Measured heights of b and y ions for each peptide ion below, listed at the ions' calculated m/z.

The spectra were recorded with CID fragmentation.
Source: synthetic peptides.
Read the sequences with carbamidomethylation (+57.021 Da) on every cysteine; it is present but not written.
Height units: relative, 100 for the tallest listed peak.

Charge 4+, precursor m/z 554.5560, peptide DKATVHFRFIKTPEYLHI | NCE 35
    m/z 158.087: 1 <b3 2+>
    m/z 208.611: 1 <b4 2+>
    m/z 218.119: 1 <b6 3+>
    m/z 244.129: 7 <b2>
    m/z 258.145: 1 <b5 2+>
    m/z 267.141: 1 <b7 3+>
    m/z 269.161: 8 <y2>
    m/z 273.158: 1 <y4 2+>
    m/z 315.166: 4 <b3>
    m/z 319.175: 1 <b8 3+>
    m/z 326.674: 1 <b6 2+>
    m/z 334.187: 1 <y8 3+>
    m/z 368.198: 1 <b9 3+>
    m/z 382.245: 3 <y3>
    m/z 400.208: 1 <b7 2+>
    m/z 416.214: 3 <b4>
    m/z 420.904: 1 <y10 3+>
    m/z 436.729: 14 <y7 2+>
    m/z 448.591: 5 <b11 3+>
    m/z 472.938: 8 <y11 3+>
    m/z 482.273: 15 <b12 3+>
    m/z 515.282: 18 <b5>
    m/z 521.961: 100 <y12 3+>
    m/z 557.319: 1 <y9 2+>
    m/z 567.647: 7 <y13 3+>
    m/z 600.670: 11 <y14 3+>
    m/z 608.335: 9 <b10 2+>
    m/z 611.993: 3 <b15 3+>
    m/z 634.353: 49 <y15 3+>
    m/z 649.688: 11 <b16 3+>
    m/z 652.341: 61 <b6>
    m/z 672.383: 66 <b11 2+>
    m/z 674.351: 11 <y5>
    m/z 695.374: 66 <b17 3+>
    m/z 700.730: 1 <y17 3+>
    m/z 708.904: 5 <y11 2+>
    m/z 722.907: 9 <b12 2+>
    m/z 771.404: 24 <y6>
    m/z 771.433: 24 <b13 2+>
    m/z 782.438: 4 <y12 2+>
    m/z 799.410: 1 <b7>
    m/z 850.967: 3 <y13 2+>
    m/z 872.451: 4 <y7>
    m/z 900.501: 1 <y14 2+>
    m/z 917.486: 1 <b15 2+>
    m/z 951.025: 1 <y15 2+>
    m/z 955.511: 1 <b8>
    m/z 974.028: 3 <b16 2+>
    m/z 986.544: 1 <y16 2+>
    m/z 1000.546: 1 <y8>
    m/z 1050.591: 1 <y17 2+>
    m/z 1102.579: 1 <b9>
    m/z 1113.630: 1 <y9>
    m/z 1215.663: 1 <b10>
    m/z 1260.699: 1 <y10>

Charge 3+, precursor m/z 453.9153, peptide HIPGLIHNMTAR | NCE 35
    m/z 174.106: 1 <y3 2+>
    m/z 175.119: 2 <y1>
    m/z 203.116: 1 <b4 2+>
    m/z 246.156: 2 <y2>
    m/z 251.150: 100 <b2>
    m/z 316.200: 1 <b6 2+>
    m/z 347.204: 5 <y3>
    m/z 348.203: 2 <b3>
    m/z 365.177: 23 <y6 2+>
    m/z 384.729: 20 <b7 2+>
    m/z 405.224: 1 <b4>
    m/z 421.719: 7 <y7 2+>
    m/z 441.751: 11 <b8 2+>
    m/z 478.244: 16 <y4>
    m/z 478.261: 16 <y8 2+>
    m/z 506.771: 9 <y9 2+>
    m/z 507.271: 9 <b9 2+>
    m/z 518.309: 16 <b5>
    m/z 557.795: 3 <b10 2+>
    m/z 592.287: 38 <y5>
    m/z 593.313: 16 <b11 2+>
    m/z 611.840: 37 <y11 2+>
    m/z 631.393: 20 <b6>
    m/z 729.346: 22 <y6>
    m/z 768.452: 1 <b7>
    m/z 842.430: 4 <y7>
    m/z 882.494: 1 <b8>
    m/z 955.514: 1 <y8>
    m/z 1012.536: 1 <y9>
    m/z 1013.535: 1 <b9>

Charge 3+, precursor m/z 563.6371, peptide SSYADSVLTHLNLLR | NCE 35
    m/z 175.071: 3 <b2>
    m/z 175.119: 3 <y1>
    m/z 201.147: 2 <y3 2+>
    m/z 258.169: 1 <y4 2+>
    m/z 288.203: 1 <y2>
    m/z 314.711: 1 <y5 2+>
    m/z 338.135: 4 <b3>
    m/z 383.240: 3 <y6 2+>
    m/z 401.287: 1 <y3>
    m/z 409.172: 4 <b4>
    m/z 433.764: 4 <y7 2+>
    m/z 490.306: 7 <y8 2+>
    m/z 515.330: 3 <y4>
    m/z 524.199: 1 <b5>
    m/z 531.249: 2 <b10 2+>
    m/z 539.840: 4 <y9 2+>
    m/z 583.356: 12 <y10 2+>
    m/z 587.791: 1 <b11 2+>
    m/z 611.231: 1 <b6>
    m/z 628.414: 1 <y5>
    m/z 640.870: 20 <y11 2+>
    m/z 644.812: 1 <b12 2+>
    m/z 676.388: 59 <y12 2+>
    m/z 701.354: 1 <b13 2+>
    m/z 710.299: 1 <b7>
    m/z 757.896: 100 <b14 2+>
    m/z 757.920: 100 <y13 2+>
    m/z 765.473: 1 <y6>
    m/z 801.436: 4 <y14 2+>
    m/z 823.383: 1 <b8>
    m/z 866.521: 1 <y7>
    m/z 924.431: 1 <b9>
    m/z 979.605: 1 <y8>
    m/z 1061.490: 1 <b10>
    m/z 1174.574: 1 <b11>

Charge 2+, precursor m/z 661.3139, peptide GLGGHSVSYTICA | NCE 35
    m/z 228.134: 1 <b3>
    m/z 250.086: 35 <y2>
    m/z 285.156: 1 <b4>
    m/z 348.177: 1 <b8 2+>
    m/z 363.170: 6 <y3>
    m/z 422.215: 1 <b5>
    m/z 464.217: 9 <y4>
    m/z 480.233: 1 <b10 2+>
    m/z 519.240: 1 <y9 2+>
    m/z 536.775: 4 <b11 2+>
    m/z 547.750: 1 <y10 2+>
    m/z 576.261: 3 <y11 2+>
    m/z 616.790: 50 <b12 2+>
    m/z 627.281: 5 <y5>
    m/z 632.803: 1 <y12 2+>
    m/z 695.347: 5 <b8>
    m/z 714.313: 6 <y6>
    m/z 813.381: 1 <y7>
    m/z 858.410: 20 <b9>
    m/z 900.413: 1 <y8>
    m/z 959.458: 15 <b10>
    m/z 1037.472: 1 <y9>
    m/z 1072.542: 100 <b11>
    m/z 1094.494: 1 <y10>
    m/z 1151.515: 1 <y11>
    m/z 1232.573: 1 <b12>